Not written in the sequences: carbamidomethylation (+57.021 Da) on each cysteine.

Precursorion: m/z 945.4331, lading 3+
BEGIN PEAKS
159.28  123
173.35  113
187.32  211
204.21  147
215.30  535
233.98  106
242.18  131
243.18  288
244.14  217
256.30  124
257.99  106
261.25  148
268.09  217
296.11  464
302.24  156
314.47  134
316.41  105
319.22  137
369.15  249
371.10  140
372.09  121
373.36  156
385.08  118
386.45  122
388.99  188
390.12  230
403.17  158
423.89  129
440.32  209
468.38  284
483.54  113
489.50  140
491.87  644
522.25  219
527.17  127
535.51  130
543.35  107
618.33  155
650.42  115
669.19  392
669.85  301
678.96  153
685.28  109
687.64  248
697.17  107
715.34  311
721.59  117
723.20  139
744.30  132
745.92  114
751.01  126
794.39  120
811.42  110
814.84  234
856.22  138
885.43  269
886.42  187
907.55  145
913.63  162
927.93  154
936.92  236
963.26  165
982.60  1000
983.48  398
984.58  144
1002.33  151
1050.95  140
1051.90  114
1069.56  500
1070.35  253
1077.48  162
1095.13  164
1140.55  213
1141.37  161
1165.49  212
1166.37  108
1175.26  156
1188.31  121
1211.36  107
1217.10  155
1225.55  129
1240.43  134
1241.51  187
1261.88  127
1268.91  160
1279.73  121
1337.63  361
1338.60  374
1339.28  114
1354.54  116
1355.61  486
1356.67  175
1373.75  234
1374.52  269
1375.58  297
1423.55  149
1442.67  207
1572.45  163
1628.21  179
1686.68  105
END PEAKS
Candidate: EIAATCSGTEWGQ(+0.98)SSGAASPGLFQAGHR
Chance of being right: 0.55
Could also be: EIAATCSGTEWGQSSGAASPGLFQAGHR selected as M+1, 0.35
Either deamidation, or the instrument picked a heavier isotope.
Protein match: Protein numb homolog (NUMB, P49757); Residues: 407-434; Species: Homo sapiens
Peak annotations (top candidate): 369.15 is y3 | 440.32 is y4 | 715.34 is y6 | 885.43 is y8 | 982.60 is y9 | 491.87 is y9++ | 1069.56 is y10 | 535.51 is y10++ | 1140.55 is y11 | 1355.61 is y14 | 1442.67 is y15 | 814.84 is y17++ | 1095.13 is y22++ | 1175.26 is y23++ | 1225.55 is y24++ | 243.18 is b2 | 811.42 is y7-NH3 | 1338.60 is y14-NH3 | 296.11 is b3-H2O | 1374.52 is b13-H2O | 215.30 is a2 | 886.42 is y8 iso1 | 983.48 is y9 iso1 | 1141.37 is y11 iso1 | 1356.67 is y14 iso1

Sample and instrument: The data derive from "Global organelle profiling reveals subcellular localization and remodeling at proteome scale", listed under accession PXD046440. Species in the dataset: Homo sapiens and Human coronavirus OC43. The study maps the subcellular location of human proteins by immuno-capture of organelles and subcellular structures from HEK293 cells carrying CRISPR-introduced endogenous tags, followed by mass spectrometry. It also profiles how protein localization changes after infection with coronavirus OC43. A centrifugation-based nuclear/organelle/cytosol fractionation complements the immunoprecipitations. Sample conditions: strain: HEK293; material: cells. Digestion of the proteins employed trypsin. Instrument = Orbitrap Fusion Lumos; fragmentation = HCD. Fragment masses are of low resolution, good to about 0.5 m/z.